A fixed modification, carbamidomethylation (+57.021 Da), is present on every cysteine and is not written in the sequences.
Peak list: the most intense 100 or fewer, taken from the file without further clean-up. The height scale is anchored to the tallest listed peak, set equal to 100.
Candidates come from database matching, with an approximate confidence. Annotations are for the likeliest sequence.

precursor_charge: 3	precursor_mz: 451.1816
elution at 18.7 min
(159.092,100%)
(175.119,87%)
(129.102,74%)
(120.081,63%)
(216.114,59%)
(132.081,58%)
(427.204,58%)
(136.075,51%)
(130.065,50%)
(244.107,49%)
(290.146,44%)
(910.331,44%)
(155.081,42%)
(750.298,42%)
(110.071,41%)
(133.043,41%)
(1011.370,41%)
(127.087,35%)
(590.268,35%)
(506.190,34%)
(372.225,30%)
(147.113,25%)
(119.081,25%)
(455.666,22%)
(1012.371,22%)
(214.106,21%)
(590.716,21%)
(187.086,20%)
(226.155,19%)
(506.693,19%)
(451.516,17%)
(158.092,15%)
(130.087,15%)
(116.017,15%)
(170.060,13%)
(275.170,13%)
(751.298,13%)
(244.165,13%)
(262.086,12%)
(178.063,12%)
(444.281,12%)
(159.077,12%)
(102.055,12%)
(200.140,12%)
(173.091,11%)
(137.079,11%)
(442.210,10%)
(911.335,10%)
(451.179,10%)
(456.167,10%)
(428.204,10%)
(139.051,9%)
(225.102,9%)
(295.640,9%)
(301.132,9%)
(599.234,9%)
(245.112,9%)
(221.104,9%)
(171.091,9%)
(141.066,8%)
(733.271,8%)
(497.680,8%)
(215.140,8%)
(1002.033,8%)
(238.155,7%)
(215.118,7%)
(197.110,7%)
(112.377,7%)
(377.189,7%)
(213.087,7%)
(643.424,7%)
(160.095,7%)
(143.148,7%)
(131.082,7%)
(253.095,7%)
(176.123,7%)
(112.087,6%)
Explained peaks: 159.092 (W immonium); 175.119 (y1); 216.114 (internal GW-CO); 427.204 (y3); 136.075 (Y immonium); 244.107 (internal GW); 290.146 (y2); 910.331 (y6); 155.081 (b2); 750.298 (y5); 110.071 (H immonium); 133.043 (C(cam) immonium); 1011.370 (y7); 127.087 (a2); 590.268 (y4); 506.190 (y7^2); 455.666 (y6^2); 1012.371 (y7 13C); 214.106 (y3^2); 590.716 (y8-NH3^2); 506.693 (y7^2 13C); 451.516 (p^3 13C); 158.092 (y1-NH3); 751.298 (y5 13C); 262.086 (internal TC); 137.079 (Y immonium 13C); 442.210 (b4); 911.335 (y6 13C); 451.179 (p^3); 456.167 (y6^2 13C); 428.204 (y3 13C); 295.640 (y4^2); 301.132 (internal YH); 599.234 (y8^2); 245.112 (internal GW 13C); 733.271 (y5-NH3); 497.680 (y7-NH3^2); 160.095 (W immonium 13C); 253.095 (internal HD); 176.123 (y1 13C); 112.087 (R-NH3 immonium)
Peptide: PGWTCCYHDR (confident)
Modified residues: only the fixed ones | Mass error: -0.3 ppm | Matched intensity: 64% | Bonds covered: 8 of 9 | Source protein: Uncharacterized protein isoform X2 (LOC106605369, A0A1S3RVS8) | Location: 126-135 | Species: Salmo salar | Precursor neutral mass: 1350.523 Da

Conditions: The sample was prepared from Salmo salar. Recorded for this sample: material: blood serum. Protease for the digest: trypsin. Measured on Q Exactive (HCD).